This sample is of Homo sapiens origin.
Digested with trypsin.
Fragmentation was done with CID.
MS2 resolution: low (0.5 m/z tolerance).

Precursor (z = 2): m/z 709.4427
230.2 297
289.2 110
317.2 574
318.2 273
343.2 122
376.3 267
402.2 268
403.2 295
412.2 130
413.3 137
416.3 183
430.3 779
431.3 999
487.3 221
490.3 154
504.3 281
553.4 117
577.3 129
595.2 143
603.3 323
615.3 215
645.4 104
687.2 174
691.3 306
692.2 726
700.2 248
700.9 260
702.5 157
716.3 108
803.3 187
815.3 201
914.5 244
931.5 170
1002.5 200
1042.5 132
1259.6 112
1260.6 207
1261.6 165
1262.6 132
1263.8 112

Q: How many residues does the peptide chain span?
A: Residues: 9.

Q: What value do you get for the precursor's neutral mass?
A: Result 1416.871 Da; calc: (m/z − 1.00728) × 2.

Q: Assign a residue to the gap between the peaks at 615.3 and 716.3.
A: The residue matching the gap of 101.0 is threonine (T), residue mass 101.0.

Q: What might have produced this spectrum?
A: [TMT6plex]-SVAQTVVQK[TMT6plex]
Reliability: confident, 99%

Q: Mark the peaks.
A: a1 289.2; b1 317.2; y1 376.3; y5^2+ 402.2; b2 416.3; b3 487.3; y2 504.3; y3 603.3; b4 615.3; p-18^2+ 700.2; y4 702.5; b5 716.3; y5 803.3; b6 815.3; b7 914.5; y6 931.5; y7 1002.5; b8 1042.5

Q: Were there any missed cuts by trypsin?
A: Count: 0.

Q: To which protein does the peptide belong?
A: Plakophilin-2 (PKP2, Q99959), residues 719 to 727.

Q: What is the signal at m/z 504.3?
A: m/z 504.3 is labelled y2, which refers to the last 2 residues (QK), charge 1+.